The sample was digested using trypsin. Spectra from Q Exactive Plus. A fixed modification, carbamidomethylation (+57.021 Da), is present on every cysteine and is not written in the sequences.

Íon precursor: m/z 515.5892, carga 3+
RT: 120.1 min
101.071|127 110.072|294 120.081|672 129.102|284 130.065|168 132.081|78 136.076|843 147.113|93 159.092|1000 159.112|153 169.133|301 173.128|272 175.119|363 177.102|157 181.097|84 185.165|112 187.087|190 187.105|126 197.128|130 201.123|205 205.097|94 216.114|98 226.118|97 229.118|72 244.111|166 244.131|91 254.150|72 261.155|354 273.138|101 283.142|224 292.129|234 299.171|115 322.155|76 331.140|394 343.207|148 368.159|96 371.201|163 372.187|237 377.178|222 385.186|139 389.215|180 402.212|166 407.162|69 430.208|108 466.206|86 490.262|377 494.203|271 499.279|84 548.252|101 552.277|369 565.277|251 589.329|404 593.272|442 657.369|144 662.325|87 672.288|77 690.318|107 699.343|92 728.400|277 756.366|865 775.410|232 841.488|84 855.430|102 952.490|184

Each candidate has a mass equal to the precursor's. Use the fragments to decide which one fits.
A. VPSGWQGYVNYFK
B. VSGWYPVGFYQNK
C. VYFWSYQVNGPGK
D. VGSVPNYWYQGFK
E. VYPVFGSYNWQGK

Candidate B: VSGWYPVGFYQNK. Matched b and y ions per candidate: 2 for A, 13 for B, 1 for C, 2 for D and 1 for E.

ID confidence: almost certain
Peak annotations: 147.11: y_1, 261.16: y_2, 389.22: y_3, 552.28: y_4, 699.34: y_5, 756.37: y_6, 855.43: y_7, 952.49: y_8, 187.11: b_2, 244.13: b_3, 430.21: b_4, 593.27: b_5, 690.32: b_6, 129.10: y_1-H2O, 371.20: y_3-H2O, 372.19: y_3-NH3, 226.12: b_3-H2O, 159.11: a_2, 402.21: a_4, 565.28: a_5, 662.33: a_6, 169.13: PV-CO internal, 177.10: GF-CO internal, 197.13: PV internal, 205.10: GF internal, 254.15: PVG internal, 292.13: YQ internal, 331.14: SGW internal, 368.16: GFY internal, 494.20: SGWY internal, 101.07: imm(Q), 120.08: imm(F), 136.08: imm(Y), 159.09: imm(W)